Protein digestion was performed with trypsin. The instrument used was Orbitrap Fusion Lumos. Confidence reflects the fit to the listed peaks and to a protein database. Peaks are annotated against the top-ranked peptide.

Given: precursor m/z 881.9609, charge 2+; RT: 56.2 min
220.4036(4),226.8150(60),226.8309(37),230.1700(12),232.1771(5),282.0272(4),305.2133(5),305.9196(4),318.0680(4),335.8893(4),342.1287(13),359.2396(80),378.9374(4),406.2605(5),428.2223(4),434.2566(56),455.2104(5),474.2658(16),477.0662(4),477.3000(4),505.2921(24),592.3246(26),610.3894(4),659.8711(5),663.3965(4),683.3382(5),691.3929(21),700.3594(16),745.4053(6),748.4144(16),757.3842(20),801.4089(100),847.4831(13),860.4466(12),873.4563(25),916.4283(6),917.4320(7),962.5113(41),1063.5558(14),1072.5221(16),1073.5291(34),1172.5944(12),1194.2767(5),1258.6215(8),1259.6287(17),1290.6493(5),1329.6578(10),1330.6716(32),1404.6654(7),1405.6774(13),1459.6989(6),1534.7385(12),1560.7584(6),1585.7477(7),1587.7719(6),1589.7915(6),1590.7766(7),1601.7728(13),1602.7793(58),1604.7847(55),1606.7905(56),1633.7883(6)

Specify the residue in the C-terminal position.
Arginine (R).

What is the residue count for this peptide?
14 residues.

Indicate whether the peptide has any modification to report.
Yes, it has a TMTpro tag on the N-terminus.

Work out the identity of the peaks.
y3 359.2396, y4 474.2658, y6 700.3594, y7 801.4089, y8 916.4283, y10 1072.5221, y12 1258.6215, y13 1329.6578, b1 434.2566, b2 505.2921, b3 592.3246, b4 691.3929, b5 748.4144, b6 847.4831, b7 962.5113, b8 1063.5558, b11 1404.6654, y6-NH3 683.3382, a1 406.2605, a2 477.3000, a4 663.3965, internal PED 342.1287, internal PEDL 455.2104, whole tag 305.2133, y8 isotope 917.4320

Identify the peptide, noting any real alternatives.
(+304.21)-EASVGVDTPEDLAR
Estimated probability: 0.99

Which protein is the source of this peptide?
3-deoxy-manno-octulosonate cytidylyltransferase (kdsB, Q6MPP1), residues 224 to 237.

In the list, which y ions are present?
y3, y4, y6, y7, y8, y10, y12 and y13.

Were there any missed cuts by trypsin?
No missed sites.